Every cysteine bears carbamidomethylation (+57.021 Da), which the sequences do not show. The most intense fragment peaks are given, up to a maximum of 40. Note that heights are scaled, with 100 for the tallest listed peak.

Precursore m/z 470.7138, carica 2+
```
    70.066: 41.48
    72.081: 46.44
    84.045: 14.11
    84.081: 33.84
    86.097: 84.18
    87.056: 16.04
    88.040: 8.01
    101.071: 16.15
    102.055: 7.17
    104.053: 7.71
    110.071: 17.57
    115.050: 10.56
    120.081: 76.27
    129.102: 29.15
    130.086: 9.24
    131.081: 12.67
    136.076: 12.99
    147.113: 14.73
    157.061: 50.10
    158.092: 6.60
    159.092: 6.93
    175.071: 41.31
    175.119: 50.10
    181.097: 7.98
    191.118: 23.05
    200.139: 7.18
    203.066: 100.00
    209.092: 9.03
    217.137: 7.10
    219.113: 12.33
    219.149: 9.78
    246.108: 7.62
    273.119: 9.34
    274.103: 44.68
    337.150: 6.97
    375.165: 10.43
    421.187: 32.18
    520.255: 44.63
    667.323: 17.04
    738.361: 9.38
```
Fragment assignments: 72.081 immonium V; 88.040 immonium D; 104.053 immonium M; 120.081 immonium F; 158.092 y1-NH3; 175.071 a2; 175.119 y1; 191.118 internal AF-CO; 203.066 b2; 219.113 internal AF; 246.108 a3; 273.119 y2-NH3; 274.103 b3; 421.187 y3; 520.255 y4; 667.323 y5; 738.361 y6
Top candidate: SDAFVMDR (confident, 99%)
PTMs: none; Precursor mass error: +1.1 ppm

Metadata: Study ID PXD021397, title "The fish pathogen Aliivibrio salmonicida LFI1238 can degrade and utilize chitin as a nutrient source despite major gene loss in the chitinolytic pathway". organism=Aliivibrio salmonicida LFI1238. Sample conditions: strain: LFI1238; medium: minimal medium with 1% beta-chitin as sole carbon source; time: mid-exponential phase. Protease: trypsin. The spectra come from Q Exactive, and fragmentation was by HCD.